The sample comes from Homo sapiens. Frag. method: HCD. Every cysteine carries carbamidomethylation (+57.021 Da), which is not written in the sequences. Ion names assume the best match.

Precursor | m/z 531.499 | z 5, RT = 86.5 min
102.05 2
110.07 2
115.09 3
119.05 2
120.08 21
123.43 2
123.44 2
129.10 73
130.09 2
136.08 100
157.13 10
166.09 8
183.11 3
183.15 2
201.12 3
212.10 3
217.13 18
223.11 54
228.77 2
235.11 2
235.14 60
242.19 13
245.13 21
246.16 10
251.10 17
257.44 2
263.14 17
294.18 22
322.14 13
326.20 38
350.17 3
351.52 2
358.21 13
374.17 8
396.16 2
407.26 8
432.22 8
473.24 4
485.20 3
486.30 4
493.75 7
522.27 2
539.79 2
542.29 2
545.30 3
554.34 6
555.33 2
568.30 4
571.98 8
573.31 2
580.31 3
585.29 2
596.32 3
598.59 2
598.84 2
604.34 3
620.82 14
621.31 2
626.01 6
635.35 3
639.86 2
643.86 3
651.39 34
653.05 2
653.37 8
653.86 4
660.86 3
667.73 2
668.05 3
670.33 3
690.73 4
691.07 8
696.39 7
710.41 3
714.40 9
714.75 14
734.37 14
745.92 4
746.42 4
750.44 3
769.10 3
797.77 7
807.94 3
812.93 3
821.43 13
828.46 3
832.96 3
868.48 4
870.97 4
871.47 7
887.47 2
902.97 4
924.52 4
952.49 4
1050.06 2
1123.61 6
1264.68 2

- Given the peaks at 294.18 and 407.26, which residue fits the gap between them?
  Subtraction gives 113.08, which matches the residue mass of leucine or isoleucine (L/I) (113.08).

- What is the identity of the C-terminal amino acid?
  F = phenylalanine.

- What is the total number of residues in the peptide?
  Residue count: 23.

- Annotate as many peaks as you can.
  y1 +F (166.09), y2 +K (294.18), y3 +L (407.26), y4 +F (554.34), y5 +P (651.39), y5²⁺ (326.20), y9 (1123.61), y17³⁺ (653.05), y18³⁺ +L (690.73), y19³⁺ +A (714.40), y21³⁺ +SY (797.77), b2 +VY (263.14), b3 +S (350.17), b17²⁺ (952.49), b17³⁺ (635.35), y11-NH3²⁺ (653.37), y13-NH3²⁺ (745.92), b2-H2O (245.13), a2 (235.14), internal YS-CO (223.11), internal YA (235.11), internal LK (242.19), internal YS (251.10), internal SYA (322.14), internal PFL (358.21), internal PFE (374.17), internal YSYA (485.20), internal PFLK (486.30), imm(E) (102.05), imm(H) (110.07), imm(F) (120.08), imm(Y) (136.08), y18³⁺ 13C (691.07), y13-NH3²⁺ 13C (746.42)

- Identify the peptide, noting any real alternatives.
  - VYSYALALKHANAKPFEVPFLKF (99%)

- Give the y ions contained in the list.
  y1, y2, y3, y4, y5, y9, y17, y18, y19 and y21.